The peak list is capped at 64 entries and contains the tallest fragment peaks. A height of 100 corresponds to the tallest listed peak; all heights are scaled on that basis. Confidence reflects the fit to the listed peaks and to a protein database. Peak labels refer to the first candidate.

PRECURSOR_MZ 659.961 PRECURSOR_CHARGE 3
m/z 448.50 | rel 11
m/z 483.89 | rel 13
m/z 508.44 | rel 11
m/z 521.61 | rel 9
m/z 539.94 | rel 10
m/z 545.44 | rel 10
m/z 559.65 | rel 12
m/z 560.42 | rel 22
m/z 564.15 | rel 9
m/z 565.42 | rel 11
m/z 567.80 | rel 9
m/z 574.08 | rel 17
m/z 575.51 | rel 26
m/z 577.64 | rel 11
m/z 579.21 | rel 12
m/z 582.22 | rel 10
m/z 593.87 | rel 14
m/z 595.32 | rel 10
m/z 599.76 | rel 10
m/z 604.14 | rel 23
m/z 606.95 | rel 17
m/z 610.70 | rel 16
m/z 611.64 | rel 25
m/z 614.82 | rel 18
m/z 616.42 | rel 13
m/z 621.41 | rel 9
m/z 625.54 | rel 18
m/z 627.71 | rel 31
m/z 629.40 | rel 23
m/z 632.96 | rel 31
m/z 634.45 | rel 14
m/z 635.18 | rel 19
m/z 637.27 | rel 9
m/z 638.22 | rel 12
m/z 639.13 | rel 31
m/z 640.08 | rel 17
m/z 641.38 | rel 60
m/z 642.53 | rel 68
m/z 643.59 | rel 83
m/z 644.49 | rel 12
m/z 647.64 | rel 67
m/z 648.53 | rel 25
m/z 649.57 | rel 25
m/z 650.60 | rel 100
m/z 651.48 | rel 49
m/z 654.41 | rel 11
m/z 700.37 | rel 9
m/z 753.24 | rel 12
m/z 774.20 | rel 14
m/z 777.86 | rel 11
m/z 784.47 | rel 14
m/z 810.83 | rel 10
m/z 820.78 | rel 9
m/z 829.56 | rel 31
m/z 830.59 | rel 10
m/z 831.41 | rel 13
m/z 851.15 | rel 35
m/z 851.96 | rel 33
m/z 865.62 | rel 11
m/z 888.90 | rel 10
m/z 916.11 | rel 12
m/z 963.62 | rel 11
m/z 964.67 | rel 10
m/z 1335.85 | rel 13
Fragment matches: 643.59 y6; 829.56 y8 +GE; 508.44 y10 2+ +DA; 963.62 b9; 539.94 b10 2+ +D; 575.51 b11 2+ +A; 1335.85 b13 +GE; 625.54 y6-H2O; 604.14 b12 2+ or b6; 654.41 p-H2O 3+; 644.49 y6 13C; 830.59 y8 13C
Peptide matches: {"KSDGDTEMVDAGEPAAQEK": 0.85}
Modifications: none
Chemical formula: C79H128N22O35S
Calculated monoisotopic mass: 1976.8633 Da
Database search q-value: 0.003
Protein match: DEK C-terminal domain-containing protein (SELMODRAFT_438416, D8QXW2)
Residues: 572-590
Organism: Selaginella moellendorffii
Order not fixed by the main ion series: K1-V9, G12-E13, P14-K19

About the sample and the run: Organism: Selaginella moellendorffii. Enzyme used for proteolysis: trypsin. Instrument of acquisition: Orbitrap Fusion Lumos. The fragment scans are low resolution (about ±0.5 m/z).